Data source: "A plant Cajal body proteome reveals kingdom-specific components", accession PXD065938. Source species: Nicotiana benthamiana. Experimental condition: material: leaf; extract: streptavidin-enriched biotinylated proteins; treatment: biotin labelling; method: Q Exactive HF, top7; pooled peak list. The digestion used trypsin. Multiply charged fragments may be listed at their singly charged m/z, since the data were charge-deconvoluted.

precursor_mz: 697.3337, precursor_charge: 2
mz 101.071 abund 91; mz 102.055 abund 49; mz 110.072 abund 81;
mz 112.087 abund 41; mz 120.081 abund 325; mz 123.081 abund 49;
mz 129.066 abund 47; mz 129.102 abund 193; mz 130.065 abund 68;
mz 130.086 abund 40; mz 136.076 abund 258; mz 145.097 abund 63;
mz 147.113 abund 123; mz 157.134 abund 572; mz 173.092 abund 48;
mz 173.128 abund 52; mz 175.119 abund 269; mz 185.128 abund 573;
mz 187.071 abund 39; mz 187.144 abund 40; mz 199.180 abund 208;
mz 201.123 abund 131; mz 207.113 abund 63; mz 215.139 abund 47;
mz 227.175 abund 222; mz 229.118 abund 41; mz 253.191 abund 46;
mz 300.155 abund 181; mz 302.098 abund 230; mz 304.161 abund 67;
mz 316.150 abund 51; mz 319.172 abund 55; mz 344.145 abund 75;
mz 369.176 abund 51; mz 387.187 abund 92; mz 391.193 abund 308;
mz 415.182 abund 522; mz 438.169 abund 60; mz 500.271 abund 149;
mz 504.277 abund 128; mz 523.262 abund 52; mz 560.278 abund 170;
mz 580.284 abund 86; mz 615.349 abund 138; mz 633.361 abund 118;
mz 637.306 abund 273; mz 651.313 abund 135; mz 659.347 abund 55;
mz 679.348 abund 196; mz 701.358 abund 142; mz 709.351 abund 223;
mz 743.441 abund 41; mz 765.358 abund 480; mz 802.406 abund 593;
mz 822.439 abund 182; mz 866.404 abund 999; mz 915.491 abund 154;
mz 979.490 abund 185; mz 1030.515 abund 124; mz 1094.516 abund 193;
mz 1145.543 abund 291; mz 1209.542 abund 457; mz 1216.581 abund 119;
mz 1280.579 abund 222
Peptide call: IADDITNM[Oxidation]ISER
Confidence in the match: 99%
Modifications: oxidation on M8; Molecular formula: C56H96N16O23S; Monoisotopic mass: 1392.6555 Da; Precursor mass error: -1.9 ppm; Neutral mass: 1392.653 Da; Order taken from the database: none
Ion assignments: imm(E) 102.055, imm(R-NH3) 112.087, a2 157.134, internal IS-CO 173.128, y1 175.119, b2 185.128, internal AD 187.071, internal IT-CO 187.144, internal IS 201.123, internal IT 215.139, internal DI 229.118, b3 300.155, internal ADD 302.098, y2 304.161, internal DDI 344.145, a4 387.187, y3 391.193, b4 415.182, y4 504.277, y5 651.313, y6-CH4SO 701.358, y6 765.358, y7-CH4SO 802.406, y7 866.404, y8-CH4SO 915.491, y8 979.490, y9-CH4SO 1030.515, y9 1094.516, y10-CH4SO 1145.543, y10 1209.542, y11-CH4SO 1216.581, y11 1280.579